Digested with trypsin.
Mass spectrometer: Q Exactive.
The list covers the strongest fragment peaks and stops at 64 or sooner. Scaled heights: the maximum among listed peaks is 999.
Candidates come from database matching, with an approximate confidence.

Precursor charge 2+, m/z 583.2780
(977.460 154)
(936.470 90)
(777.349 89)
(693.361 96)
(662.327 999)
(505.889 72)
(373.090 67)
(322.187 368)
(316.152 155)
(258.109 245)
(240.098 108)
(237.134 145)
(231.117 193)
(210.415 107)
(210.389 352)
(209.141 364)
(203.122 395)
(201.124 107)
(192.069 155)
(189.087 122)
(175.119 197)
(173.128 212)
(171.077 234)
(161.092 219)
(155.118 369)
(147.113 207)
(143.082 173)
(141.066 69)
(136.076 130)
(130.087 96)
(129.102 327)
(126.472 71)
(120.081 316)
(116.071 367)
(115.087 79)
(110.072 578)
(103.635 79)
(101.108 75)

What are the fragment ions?
120.08: immonium F
161.09: a2
171.08: b2-H2O
175.12: y1
189.09: b2
258.11: b3-H2O
316.15: internal SLD
322.19: y2
662.33: y5
777.35: y6

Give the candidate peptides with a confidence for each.
* STSLDPQDFR | 99%